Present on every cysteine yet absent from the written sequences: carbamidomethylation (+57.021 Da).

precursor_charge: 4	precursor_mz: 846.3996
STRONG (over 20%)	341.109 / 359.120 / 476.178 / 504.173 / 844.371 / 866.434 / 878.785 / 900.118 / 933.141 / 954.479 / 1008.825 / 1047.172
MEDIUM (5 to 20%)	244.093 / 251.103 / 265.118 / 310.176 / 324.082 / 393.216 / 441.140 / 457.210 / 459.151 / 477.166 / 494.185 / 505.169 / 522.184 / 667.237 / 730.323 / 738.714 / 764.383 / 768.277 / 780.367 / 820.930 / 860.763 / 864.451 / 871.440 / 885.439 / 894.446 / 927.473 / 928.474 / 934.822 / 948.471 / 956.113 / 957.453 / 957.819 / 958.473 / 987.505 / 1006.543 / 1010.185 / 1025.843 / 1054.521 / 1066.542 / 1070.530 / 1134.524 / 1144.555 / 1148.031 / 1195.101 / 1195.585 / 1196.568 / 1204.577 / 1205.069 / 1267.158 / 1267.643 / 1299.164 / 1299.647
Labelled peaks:
y22+++ 866.434
y24+++ 954.479
y23+++ 900.118
b3-H2O 341.109
y25+++ 1008.825
b4-H2O 504.173
y6 844.371
y26+++ 1047.172
b3 359.120
y2 310.176
b21-NH3++ 1205.069
y7 957.453
y6-CH4SO 780.367
b20-H2O++ 1148.031
b21-H2O++ 1204.577
y8 1070.530
b6-H2O 768.277
y3 457.210
y5 730.323
b2 244.093
y22++ 1299.164
int(YT) 265.118
b4 522.184
y3-CH4SO 393.216
y8-CH4SO 1006.543
b5-H2O 667.237
Peptide: ENDYYTPTGEFRVDREGSPVLLNCLM[Oxidation]YK, 0.90
Precursor error: +1.4 ppm; Intensity explained: 58%; Measured neutral mass: 3381.569 Da

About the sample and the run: Species sampled: Homo sapiens. Experimental condition: strain: U2OS; treatment: untreated; time: 0 h; extract: His10-SUMO-2 conjugate purification (denaturing). Cleaved with trypsin. The peptide ions were fragmented by HCD.